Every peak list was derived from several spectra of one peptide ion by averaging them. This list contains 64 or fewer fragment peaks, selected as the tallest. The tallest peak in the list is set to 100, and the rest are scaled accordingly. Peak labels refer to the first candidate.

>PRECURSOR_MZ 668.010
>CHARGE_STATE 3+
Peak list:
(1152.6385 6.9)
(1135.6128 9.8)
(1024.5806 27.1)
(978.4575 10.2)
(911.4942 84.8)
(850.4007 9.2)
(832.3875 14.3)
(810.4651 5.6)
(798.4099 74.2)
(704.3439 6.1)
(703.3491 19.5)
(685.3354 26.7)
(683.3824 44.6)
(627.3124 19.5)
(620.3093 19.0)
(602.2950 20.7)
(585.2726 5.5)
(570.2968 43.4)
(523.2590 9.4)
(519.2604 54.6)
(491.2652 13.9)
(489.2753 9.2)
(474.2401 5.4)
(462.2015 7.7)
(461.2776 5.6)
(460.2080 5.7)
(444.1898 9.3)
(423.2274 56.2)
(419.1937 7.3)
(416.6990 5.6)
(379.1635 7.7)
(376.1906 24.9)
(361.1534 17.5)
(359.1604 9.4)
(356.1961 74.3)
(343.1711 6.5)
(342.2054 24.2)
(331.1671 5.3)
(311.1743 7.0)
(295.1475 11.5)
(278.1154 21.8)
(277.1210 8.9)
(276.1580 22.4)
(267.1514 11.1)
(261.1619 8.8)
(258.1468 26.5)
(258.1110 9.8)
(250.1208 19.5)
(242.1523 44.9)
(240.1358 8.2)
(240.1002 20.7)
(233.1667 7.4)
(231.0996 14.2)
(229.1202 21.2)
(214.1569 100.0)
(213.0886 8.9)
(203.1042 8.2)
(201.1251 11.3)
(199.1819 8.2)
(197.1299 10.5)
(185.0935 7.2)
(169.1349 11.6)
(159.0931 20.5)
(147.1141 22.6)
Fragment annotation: 147.1141 y1, 276.1580 y2, 423.2274 y3, 570.2968 y4, 683.3824 y5, 798.4099 y6, 911.4942 y7, 1024.5806 y8, 1152.6385 y9, 242.1523 b2, 356.1961 b3, 519.2604 b4, 620.3093 b5, 850.4007 b7, 978.4575 b8, 258.1468 y2-H2O, 1135.6128 y9-NH3, 602.2950 b5-H2O, 703.3491 b6-H2O, 832.3875 b7-H2O, 214.1569 a2, 491.2652 a4, 185.0935 internal-TT-H2O, 201.1251 internal-LD-CO, 203.1042 internal-TT, 213.0886 internal-TE-H2O, 229.1202 internal-LD, 231.0996 internal-TE, 233.1667 internal-LF-CO, 240.1002 internal-EQ-H2O, 250.1208 internal-NY-CO, 258.1110 internal-EQ, 261.1619 internal-LF, 267.1514 internal-FF-CO, 277.1210 internal-FE, 278.1154 internal-NY, 295.1475 internal-FF, 342.2054 internal-ILD, 359.1604 internal-TEQ, 361.1534 internal-NYT-H2O, 376.1906 internal-DLF, 379.1635 internal-NYT, 460.2080 internal-TTEQ, 489.2753 internal-LDLF, 523.2590 internal-DLFF, 704.3439 b6-H2O isotope
Sequence: [+57.0215]-ALNYTTEQILDLFFEK
Probability correct: 0.99
PTMs: carbamidomethylation on the N-terminus; Molecular formula: C93H140N20O29; Calculated mass: 2001.0095 Da; Intensity explained: 86%; Source protein: DNA-directed RNA polymerase subunit beta (rpoB, P0A8V2); Residues: 212-227; Order not shown by the fragments: A1-L2, T6-E7

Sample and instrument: The sample originates from Escherichia coli. MS/MS fragmentation: HCD.